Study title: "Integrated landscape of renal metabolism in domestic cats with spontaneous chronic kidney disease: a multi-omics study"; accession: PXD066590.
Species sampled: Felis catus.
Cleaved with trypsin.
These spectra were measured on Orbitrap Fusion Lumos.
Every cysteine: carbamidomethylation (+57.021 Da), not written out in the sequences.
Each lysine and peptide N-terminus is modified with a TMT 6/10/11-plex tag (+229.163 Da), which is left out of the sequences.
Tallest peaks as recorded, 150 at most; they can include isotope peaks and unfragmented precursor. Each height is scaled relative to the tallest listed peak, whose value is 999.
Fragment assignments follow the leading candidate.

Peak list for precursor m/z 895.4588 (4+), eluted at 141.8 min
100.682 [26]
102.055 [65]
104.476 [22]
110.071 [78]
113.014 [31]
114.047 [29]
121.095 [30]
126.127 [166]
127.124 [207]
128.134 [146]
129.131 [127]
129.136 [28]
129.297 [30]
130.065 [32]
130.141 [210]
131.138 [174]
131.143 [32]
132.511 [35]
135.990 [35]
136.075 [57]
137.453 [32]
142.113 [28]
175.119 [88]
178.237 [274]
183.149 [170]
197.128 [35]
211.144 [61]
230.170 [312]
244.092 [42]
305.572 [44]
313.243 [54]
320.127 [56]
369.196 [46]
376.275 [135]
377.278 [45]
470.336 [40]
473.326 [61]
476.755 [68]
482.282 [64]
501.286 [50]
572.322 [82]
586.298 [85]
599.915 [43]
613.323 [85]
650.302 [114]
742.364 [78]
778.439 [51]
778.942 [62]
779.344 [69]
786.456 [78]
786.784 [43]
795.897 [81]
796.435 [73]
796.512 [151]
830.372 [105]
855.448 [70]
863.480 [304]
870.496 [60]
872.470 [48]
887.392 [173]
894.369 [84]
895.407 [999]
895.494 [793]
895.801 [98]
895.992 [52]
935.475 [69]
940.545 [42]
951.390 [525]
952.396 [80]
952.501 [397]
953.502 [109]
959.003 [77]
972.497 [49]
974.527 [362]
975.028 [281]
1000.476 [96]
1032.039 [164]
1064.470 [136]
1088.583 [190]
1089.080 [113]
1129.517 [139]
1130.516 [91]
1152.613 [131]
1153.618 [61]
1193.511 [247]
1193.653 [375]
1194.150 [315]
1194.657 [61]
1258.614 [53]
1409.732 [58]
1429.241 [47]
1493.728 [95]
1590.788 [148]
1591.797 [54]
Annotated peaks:
102.06 → imm(E)
110.07 → imm(H)
126.13 → tag reporter
127.12 → tag reporter
128.13 → tag reporter
129.13 → tag reporter
129.14 → tag reporter
130.14 → tag reporter
131.14 → tag reporter
131.14 → tag reporter
175.12 → y_1
183.15 → int. PI-CO
211.14 → int. PI
230.17 → cleaved tag
369.20 → y_3
476.76 → y_8 2+
482.28 → y_4
586.30 → b_4-CH4SO
613.32 → y_5
650.30 → b_4
742.36 → y_6
779.34 → b_5
795.90 → y_14 2+
796.51 → int. PIIDK
830.37 → b_6-CH4SO
855.45 → y_7
887.39 → b_7-CH4SO
935.48 → y_8-NH3
951.39 → b_7
952.40 → b_7 M+1
952.50 → y_8
953.50 → y_8 M+1
974.53 → y_15 2+
975.03 → y_15 2+ M+1
1000.48 → b_8-CH4SO
1032.04 → y_16 2+
1064.47 → b_8
1088.58 → y_17 2+
1089.08 → y_17 2+ M+1
1129.52 → b_9-CH4SO
1130.52 → b_9-CH4SO M+1
1152.61 → y_10
1153.62 → y_10 M+1
1193.51 → b_9
1193.65 → y_19 2+
1194.15 → y_19 2+ M+1
1194.66 → y_19 2+ M+2
1493.73 → y_13
1590.79 → y_14
1591.80 → y_14 M+1
Suggested sequence: GM[Oxidation]TDEDGLEPIIDKPPEDSLPLEMLGHR
P(correct): 99%
Modifications: oxidation on M2 | Formula: C149[13C]8H254N36[15N]2O52S2 | Mass error: +0.3 ppm | Bond coverage: 18 of 27 | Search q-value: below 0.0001 | Protein's organism: Felis catus | Precursor neutral mass: 3577.806 Da